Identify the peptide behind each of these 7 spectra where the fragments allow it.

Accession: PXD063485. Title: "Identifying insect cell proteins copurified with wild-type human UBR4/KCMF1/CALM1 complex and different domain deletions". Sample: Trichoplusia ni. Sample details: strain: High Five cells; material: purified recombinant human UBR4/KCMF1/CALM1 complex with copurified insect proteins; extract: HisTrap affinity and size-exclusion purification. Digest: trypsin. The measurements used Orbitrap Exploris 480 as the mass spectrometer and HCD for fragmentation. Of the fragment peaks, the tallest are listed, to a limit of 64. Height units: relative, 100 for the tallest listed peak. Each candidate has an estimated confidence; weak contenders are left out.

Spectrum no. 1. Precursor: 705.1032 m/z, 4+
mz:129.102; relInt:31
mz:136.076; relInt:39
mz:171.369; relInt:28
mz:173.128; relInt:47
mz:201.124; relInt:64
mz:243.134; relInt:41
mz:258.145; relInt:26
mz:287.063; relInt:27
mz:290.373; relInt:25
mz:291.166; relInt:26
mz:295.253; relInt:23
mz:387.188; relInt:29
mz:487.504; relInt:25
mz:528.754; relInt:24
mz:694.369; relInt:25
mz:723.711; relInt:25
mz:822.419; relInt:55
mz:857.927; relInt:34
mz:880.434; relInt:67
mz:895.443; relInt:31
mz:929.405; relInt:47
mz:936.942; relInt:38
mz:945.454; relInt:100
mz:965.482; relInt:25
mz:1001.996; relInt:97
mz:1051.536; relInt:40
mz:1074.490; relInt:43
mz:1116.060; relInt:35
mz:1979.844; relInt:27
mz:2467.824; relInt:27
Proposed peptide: LSEGSLEVIMN(deam)GGHYDRPVMQVLGSK
Confidence: 0.90
Mods: deamidation on N11
Calculated monoisotopic mass: 2816.3837 Da
Peak assignments:
| m/z | ion |
|---|---|
| 291.166 | y3 |
| 822.419 | y15^2 |
| 945.454 | y17^2 |
| 1001.996 | y18^2 |
| 1051.536 | y19^2 |
| 1116.060 | y20^2 |
| 201.124 | b2 |
| 387.188 | b4 |
| 129.102 | y1-H2O |
| 936.942 | y17-NH3^2 |
| 173.128 | a2 |
| 243.134 | internal LE |
| 258.145 | internal GSL |
| 136.076 | imm. Y |

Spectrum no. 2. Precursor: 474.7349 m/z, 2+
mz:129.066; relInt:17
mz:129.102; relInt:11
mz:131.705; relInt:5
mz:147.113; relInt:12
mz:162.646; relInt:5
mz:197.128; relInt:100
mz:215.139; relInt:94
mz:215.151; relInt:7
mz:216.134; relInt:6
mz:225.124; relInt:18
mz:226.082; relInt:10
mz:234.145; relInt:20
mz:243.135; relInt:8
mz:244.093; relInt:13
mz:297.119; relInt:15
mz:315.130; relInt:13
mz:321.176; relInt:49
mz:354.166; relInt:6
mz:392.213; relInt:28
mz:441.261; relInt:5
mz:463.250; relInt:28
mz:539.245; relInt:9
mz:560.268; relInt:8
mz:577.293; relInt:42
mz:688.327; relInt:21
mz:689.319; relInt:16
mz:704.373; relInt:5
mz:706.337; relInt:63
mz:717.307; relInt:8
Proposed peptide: EIENAASSK
Confidence: 0.99
Mods: none
Calculated monoisotopic mass: 947.4560 Da
Peak assignments:
| m/z | ion |
|---|---|
| 147.113 | y1 |
| 234.145 | y2 |
| 321.176 | y3 |
| 392.213 | y4 |
| 463.250 | y5 |
| 577.293 | y6 |
| 706.337 | y7 |
| 243.135 | b2 |
| 129.102 | y1-H2O |
| 216.134 | y2-H2O |
| 560.268 | y6-NH3 |
| 688.327 | y7-H2O |
| 225.124 | b2-H2O |
| 354.166 | b3-H2O |
| 539.245 | b5-H2O |
| 215.139 | a2 |
| 226.082 | internal EN-H2O |
| 244.093 | internal EN |
| 297.119 | internal ENA-H2O |
| 315.130 | internal ENA |

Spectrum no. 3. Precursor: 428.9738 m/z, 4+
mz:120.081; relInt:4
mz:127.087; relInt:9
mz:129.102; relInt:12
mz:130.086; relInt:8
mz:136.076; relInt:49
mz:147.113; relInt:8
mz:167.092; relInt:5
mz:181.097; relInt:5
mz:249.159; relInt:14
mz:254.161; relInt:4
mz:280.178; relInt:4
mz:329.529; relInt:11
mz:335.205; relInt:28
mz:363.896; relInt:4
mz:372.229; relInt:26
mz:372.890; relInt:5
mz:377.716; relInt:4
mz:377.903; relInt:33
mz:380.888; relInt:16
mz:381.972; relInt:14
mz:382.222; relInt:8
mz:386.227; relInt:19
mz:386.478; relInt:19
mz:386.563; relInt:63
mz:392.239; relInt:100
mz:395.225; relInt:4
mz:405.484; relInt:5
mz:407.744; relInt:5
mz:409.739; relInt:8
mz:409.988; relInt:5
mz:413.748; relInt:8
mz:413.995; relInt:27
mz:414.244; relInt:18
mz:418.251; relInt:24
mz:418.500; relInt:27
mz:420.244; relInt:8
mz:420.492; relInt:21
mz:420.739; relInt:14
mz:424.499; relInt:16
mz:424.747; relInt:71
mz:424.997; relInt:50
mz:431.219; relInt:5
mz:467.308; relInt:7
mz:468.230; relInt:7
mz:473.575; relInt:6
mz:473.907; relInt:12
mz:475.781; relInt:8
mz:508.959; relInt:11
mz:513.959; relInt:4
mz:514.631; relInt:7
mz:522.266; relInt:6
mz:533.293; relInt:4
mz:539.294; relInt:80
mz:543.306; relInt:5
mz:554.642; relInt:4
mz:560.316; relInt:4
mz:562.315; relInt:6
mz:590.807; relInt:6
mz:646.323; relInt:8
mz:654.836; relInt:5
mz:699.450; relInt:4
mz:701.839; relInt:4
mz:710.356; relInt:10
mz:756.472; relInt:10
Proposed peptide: LYQQDDH(cam)GPVRTVK
Confidence: 0.40
Peak assignments:
| m/z | ion |
|---|---|
| 147.113 | y1 |
| 699.450 | y6 |
| 756.472 | y7 |
| 475.781 | y8^2 |
| 533.293 | y9^2 |
| 590.807 | y10^2 |
| 654.836 | y11^2 |
| 129.102 | y1-H2O |
| 130.086 | y1-NH3 |
| 646.323 | y11-NH3^2 |
| 710.356 | y12-NH3^2 |
| 249.159 | a2 |
| 136.076 | imm. Y |

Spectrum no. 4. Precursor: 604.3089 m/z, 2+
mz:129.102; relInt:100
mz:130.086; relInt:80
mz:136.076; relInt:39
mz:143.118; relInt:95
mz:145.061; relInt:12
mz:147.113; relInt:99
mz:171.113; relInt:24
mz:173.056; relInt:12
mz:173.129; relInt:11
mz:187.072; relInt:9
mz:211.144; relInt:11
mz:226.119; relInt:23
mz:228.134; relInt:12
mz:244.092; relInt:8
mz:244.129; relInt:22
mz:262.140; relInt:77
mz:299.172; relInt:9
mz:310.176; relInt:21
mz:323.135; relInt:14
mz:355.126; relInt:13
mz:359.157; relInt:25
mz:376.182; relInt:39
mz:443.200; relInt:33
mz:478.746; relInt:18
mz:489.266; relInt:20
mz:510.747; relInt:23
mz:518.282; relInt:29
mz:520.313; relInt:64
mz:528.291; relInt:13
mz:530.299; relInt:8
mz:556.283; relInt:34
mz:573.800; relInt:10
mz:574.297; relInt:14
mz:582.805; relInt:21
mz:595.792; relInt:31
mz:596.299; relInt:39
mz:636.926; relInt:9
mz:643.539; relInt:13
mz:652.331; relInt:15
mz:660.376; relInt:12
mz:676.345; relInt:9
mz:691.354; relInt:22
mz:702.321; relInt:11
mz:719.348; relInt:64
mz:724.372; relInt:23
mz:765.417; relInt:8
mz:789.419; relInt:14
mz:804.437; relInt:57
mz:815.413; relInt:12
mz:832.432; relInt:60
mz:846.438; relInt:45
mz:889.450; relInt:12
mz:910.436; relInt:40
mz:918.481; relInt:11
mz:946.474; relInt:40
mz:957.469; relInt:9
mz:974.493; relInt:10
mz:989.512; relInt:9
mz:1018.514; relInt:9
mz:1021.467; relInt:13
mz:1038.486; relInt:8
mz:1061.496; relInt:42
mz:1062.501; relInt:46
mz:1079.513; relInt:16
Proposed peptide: (carb)-ENRLYLNDK
Confidence: 0.85
Mods: carbamylation on the N-terminus
Calculated monoisotopic mass: 1206.5993 Da
Peak assignments:
| m/z | ion |
|---|---|
| 147.113 | y1 |
| 262.140 | y2 |
| 376.182 | y3 |
| 489.266 | y4 |
| 652.331 | y5 |
| 765.417 | y6 |
| 518.282 | y8^2 |
| 173.056 | b1 |
| 443.200 | b3 |
| 556.283 | b4 |
| 719.348 | b5 |
| 832.432 | b6 |
| 946.474 | b7 |
| 1061.496 | b8 |
| 129.102 | y1-H2O |
| 130.086 | y1-NH3 |
| 244.129 | y2-H2O |
| 359.157 | y3-NH3 |
| 702.321 | b5-NH3 |
| 145.061 | a1 |
| 528.291 | a4 |
| 691.354 | a5 |
| 804.437 | a6 |
| 918.481 | a7 |
| 595.792 | precursor-NH3^2 |
| 228.134 | internal LN |
| 136.076 | imm. Y |
| 596.299 | precursor-NH3^2 iso1 |
| 1062.501 | b8 iso1 |

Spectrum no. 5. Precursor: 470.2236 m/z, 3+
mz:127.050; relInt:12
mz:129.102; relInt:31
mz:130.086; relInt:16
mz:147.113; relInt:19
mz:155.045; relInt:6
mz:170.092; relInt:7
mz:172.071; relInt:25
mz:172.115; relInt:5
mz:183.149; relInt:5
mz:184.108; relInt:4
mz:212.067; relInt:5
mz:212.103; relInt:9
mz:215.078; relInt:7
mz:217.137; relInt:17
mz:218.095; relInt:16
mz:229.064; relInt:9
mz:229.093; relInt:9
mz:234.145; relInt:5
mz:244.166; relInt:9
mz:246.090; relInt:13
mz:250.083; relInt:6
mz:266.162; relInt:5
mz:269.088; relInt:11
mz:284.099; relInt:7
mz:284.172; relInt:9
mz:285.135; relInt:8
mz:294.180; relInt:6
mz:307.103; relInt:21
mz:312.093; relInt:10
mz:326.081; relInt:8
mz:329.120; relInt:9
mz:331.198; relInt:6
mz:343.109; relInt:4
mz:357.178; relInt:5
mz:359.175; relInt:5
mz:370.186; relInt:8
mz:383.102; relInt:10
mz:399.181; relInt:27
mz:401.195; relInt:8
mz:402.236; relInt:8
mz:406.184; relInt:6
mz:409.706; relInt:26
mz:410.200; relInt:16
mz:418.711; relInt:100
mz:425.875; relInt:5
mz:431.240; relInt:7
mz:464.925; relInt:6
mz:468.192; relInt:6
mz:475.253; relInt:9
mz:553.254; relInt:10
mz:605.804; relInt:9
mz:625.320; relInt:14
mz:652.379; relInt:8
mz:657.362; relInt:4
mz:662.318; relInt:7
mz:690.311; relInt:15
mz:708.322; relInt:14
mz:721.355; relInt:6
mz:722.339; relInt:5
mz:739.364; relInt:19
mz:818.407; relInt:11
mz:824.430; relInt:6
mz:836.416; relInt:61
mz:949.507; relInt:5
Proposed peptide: (carb)-GNNMIPNGHFHK
Confidence: 0.70
Peak assignments:
| m/z | ion |
|---|---|
| 147.113 | y1 |
| 284.172 | y2 |
| 431.240 | y3 |
| 625.320 | y5 |
| 739.364 | y6 |
| 370.186 | y6^2 |
| 836.416 | y7 |
| 418.711 | y7^2 |
| 949.507 | y8 |
| 475.253 | y8^2 |
| 215.078 | b2 |
| 329.120 | b3 |
| 129.102 | y1-H2O |
| 130.086 | y1-NH3 |
| 266.162 | y2-H2O |
| 722.339 | y6-NH3 |
| 410.200 | y7-NH3^2 |
| 312.093 | b3-NH3 |
| 359.175 | internal NMI |
| 406.184 | internal PNGH |
| 553.254 | internal PNGHF |
| 690.311 | internal PNGHFH |

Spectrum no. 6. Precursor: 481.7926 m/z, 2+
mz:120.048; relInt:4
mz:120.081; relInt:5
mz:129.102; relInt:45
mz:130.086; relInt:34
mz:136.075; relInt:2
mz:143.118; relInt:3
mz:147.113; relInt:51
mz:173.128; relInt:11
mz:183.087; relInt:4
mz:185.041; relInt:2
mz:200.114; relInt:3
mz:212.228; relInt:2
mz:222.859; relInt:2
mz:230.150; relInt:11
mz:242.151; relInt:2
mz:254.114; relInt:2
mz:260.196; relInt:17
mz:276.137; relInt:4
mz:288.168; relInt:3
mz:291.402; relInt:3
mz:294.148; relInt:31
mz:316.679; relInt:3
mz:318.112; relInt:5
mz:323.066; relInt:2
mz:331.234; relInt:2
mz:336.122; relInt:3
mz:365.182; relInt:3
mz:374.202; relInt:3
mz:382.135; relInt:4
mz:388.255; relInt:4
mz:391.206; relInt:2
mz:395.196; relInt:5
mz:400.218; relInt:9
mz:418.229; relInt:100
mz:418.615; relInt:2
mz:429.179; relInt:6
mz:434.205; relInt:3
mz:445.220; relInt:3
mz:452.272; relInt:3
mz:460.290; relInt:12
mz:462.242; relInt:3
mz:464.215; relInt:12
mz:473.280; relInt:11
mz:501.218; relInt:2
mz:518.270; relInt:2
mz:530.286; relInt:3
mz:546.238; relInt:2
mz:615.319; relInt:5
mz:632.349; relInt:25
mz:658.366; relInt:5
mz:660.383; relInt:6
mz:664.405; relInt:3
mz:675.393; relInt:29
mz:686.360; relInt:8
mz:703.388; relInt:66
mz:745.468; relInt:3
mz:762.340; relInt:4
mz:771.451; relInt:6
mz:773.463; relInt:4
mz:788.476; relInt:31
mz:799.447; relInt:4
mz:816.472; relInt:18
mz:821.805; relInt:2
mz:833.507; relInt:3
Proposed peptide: (carb)-RVYLGALK
Confidence: 0.90
Mods: carbamylation on the N-terminus
Calculated monoisotopic mass: 961.5709 Da
Peak assignments:
| m/z | ion |
|---|---|
| 147.113 | y1 |
| 260.196 | y2 |
| 331.234 | y3 |
| 388.255 | y4 |
| 664.405 | y6 |
| 200.114 | b1 |
| 462.242 | b3 |
| 288.168 | b4^2 |
| 632.349 | b5 |
| 316.679 | b5^2 |
| 703.388 | b6 |
| 816.472 | b7 |
| 129.102 | y1-H2O |
| 130.086 | y1-NH3 |
| 445.220 | b3-NH3 |
| 615.319 | b5-NH3 |
| 686.360 | b6-NH3 |
| 799.447 | b7-NH3 |
| 675.393 | a6 |
| 788.476 | a7 |
| 473.280 | precursor-NH3^2 |
| 242.151 | internal LGA |
| 136.075 | imm. Y |

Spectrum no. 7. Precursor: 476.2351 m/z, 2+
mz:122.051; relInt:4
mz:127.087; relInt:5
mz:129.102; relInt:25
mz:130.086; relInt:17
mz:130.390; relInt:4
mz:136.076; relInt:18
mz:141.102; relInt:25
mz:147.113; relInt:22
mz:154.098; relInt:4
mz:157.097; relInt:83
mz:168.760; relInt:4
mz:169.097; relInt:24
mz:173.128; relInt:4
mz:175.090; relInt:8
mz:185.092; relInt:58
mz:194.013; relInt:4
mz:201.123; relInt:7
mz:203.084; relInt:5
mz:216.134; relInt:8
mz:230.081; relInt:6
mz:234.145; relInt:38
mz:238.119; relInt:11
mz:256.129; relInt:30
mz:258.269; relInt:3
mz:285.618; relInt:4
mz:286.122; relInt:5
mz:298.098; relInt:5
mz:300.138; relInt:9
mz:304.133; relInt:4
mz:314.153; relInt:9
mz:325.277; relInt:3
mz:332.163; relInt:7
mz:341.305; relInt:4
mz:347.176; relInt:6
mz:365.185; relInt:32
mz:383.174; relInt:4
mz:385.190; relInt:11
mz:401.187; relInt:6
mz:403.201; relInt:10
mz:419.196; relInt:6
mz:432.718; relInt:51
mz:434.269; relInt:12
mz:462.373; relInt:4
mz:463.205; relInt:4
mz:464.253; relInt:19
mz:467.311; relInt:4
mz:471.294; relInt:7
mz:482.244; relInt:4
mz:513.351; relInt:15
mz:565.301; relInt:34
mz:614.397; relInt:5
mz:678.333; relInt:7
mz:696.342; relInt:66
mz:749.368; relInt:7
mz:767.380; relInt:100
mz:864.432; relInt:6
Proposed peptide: SPAMTVMSK
Confidence: 0.99
Mods: none
Calculated monoisotopic mass: 950.4565 Da
Peak assignments:
| m/z | ion |
|---|---|
| 147.113 | y1 |
| 234.145 | y2 |
| 365.185 | y3 |
| 464.253 | y4 |
| 565.301 | y5 |
| 696.342 | y6 |
| 767.380 | y7 |
| 864.432 | y8 |
| 432.718 | y8^2 |
| 185.092 | b2 |
| 256.129 | b3 |
| 129.102 | y1-H2O |
| 130.086 | y1-NH3 |
| 216.134 | y2-H2O |
| 347.176 | y3-H2O |
| 678.333 | y6-H2O |
| 749.368 | y7-H2O |
| 238.119 | b3-H2O |
| 157.097 | a2 |
| 141.102 | internal PA-CO |
| 169.097 | internal PA |
| 173.128 | internal TV-CO |
| 175.090 | internal AM-CO |
| 201.123 | internal TV |
| 203.084 | internal AM |
| 286.122 | internal AMT-H2O |
| 300.138 | internal PAM |
| 304.133 | internal AMT |
| 314.153 | internal MTV-H2O |
| 332.163 | internal MTV |
| 401.187 | internal PAMT |
| 403.201 | internal AMTV |
| 419.196 | internal TVMS |
| 463.205 | internal MTVM |